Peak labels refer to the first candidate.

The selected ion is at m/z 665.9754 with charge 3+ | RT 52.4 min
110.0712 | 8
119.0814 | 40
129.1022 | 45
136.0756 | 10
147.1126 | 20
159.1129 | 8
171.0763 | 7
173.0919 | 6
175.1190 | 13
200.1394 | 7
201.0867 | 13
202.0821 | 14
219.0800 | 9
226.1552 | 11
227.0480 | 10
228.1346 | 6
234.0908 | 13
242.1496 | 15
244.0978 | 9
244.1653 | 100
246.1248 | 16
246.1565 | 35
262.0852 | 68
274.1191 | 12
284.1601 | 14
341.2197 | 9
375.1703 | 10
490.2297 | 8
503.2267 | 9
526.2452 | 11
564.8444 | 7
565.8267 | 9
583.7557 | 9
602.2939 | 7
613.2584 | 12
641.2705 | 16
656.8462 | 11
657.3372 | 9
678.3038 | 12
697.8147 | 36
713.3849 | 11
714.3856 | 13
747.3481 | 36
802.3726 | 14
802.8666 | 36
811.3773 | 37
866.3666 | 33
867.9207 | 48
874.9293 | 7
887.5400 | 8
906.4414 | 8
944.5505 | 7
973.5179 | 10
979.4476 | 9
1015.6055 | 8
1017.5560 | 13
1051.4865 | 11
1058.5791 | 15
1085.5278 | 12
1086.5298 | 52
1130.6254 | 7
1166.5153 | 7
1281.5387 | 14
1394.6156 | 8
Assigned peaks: y1 175.1190 | y2 246.1565 | y6 678.3038 | y8 866.3666 | y10 1051.4865 | y10++ 526.2452 | y11 1166.5153 | y11++ 583.7557 | y12 1281.5387 | y12++ 641.2705 | y13 1394.6156 | y13++ 697.8147 | y14++ 747.3481 | y15++ 811.3773 | y16++ 867.9207 | b2 262.0852 | b3 375.1703 | b4 503.2267 | b5 602.2939 | y15-H2O++ 802.3726 | y15-NH3++ 802.8666 | a2 234.0908 | internal-QV-CO 200.1394 | internal-MS 219.0800 | internal-QV 228.1346 | internal-IQ 242.1496 | internal-IQV 341.2197
Leading candidate: TC[+57.0215]IQVIDDGKGMSETDAR 99%
Mods: carbamidomethylation on C2
Precursor mass error: +0.3 ppm
Share of listed intensity explained: 48%
Protein: DNA mismatch repair protein MutL (mutL, A0A139LT91)
Organism: Bacteroides intestinalis
Measured neutral mass: 1994.904 Da

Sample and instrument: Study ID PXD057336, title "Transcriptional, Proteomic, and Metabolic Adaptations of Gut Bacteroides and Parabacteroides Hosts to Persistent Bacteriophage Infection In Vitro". Pellets and lyophilized supernatants were lysed in SDS/TEAB, reduced with DTT, alkylated with IAA and trypsin-digested on S-Trap columns. 1D nanoLC-MS/MS ran on a 75 cm C18 column with a 140 min gradient on an Orbitrap Exploris 480, top-15 DDA. Digestion of the proteins employed trypsin. Instrument: Orbitrap Exploris 480; fragmentation: HCD.